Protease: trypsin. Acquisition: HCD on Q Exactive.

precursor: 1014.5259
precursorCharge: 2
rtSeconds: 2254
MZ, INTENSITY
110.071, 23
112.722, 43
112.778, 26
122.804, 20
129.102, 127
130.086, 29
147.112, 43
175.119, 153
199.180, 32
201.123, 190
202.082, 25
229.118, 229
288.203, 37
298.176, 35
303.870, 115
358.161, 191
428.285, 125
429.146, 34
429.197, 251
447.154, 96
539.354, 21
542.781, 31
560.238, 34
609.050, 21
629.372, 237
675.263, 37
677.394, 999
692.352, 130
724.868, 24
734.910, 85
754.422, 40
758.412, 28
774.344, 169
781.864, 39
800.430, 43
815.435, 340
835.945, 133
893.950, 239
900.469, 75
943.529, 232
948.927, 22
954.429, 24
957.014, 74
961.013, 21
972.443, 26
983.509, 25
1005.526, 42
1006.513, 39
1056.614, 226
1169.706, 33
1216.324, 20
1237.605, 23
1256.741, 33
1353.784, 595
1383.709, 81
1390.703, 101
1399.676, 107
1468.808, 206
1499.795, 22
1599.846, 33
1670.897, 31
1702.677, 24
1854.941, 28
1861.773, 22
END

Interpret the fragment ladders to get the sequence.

The precursor m/z of 1014.5259 at charge 2+ translates to a neutral mass of 2027.037 Da.

y series, read from the C-terminus, beginning at water plus a proton (19.018):
y1 175.119: +156.101 = R
y? 629.372: +454.253 = residues left unassigned
y? 758.412: +129.040 = E
y? 815.435: +57.023 = G
y? 943.529: +128.094 = K
y? 1056.614: +113.085 = L/I
y? 1169.706: +113.092 = L/I
y? 1256.741: +87.035 = S
y? 1353.784: +97.043 = P
y? 1468.808: +115.024 = D
y? 1599.846: +131.038 = M
y? 1670.897: +71.051 = A
Step from the final y ion to the whole peptide (MH+): 357.15 = residues left unassigned

b ions, from the N-terminus, starting at a proton (1.007):
b2 229.118: +228.111 = a mass that would fit D + L/I, or E + V, or M + P
b3 358.161: +129.043 = E
b4 429.197: +71.036 = A
b5 560.238: +131.041 = M
b6 675.263: +115.025 = D
b? 972.443: +297.180 = residues left unassigned
b? 1399.676: +427.233 = residues left unassigned

From these steps alone: <gap 228.111>EAMDPSLLKGE<gap 454.253>R. Each L may be isoleucine.

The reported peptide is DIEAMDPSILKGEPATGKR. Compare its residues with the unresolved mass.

Gap 228.111 -> DI (228.111)
Gap 454.253 -> PATGK (454.254)
The peptide's calculated mass is 2027.036 Da.

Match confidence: 99%
Interpreted peaks:
y(13)++ 677.394
y(13) 1353.784
y(8) 815.435
b(4) 429.197
y(6) 629.372
y(9) 943.529
b(2) 229.118
y(10) 1056.614
y(14) 1468.808
b(3) 358.161
a(2) 201.123
y(1) 175.119
y(16)++ 835.945
b(13) 1399.676
int EAMD 447.154
y(14)++ 734.910
y(17)++ 900.469
y(18)++ 957.014
y(15)++ 800.430
precursor-H2O++ 1005.526
b(6) 675.263
int PSI 298.176
b(5) 560.238
y(15) 1599.846
y(11) 1169.706
y(12) 1256.741
y(16) 1670.897
y(7) 758.412
b(9) 972.443
b(9)-H2O 954.429
int PSILK 539.354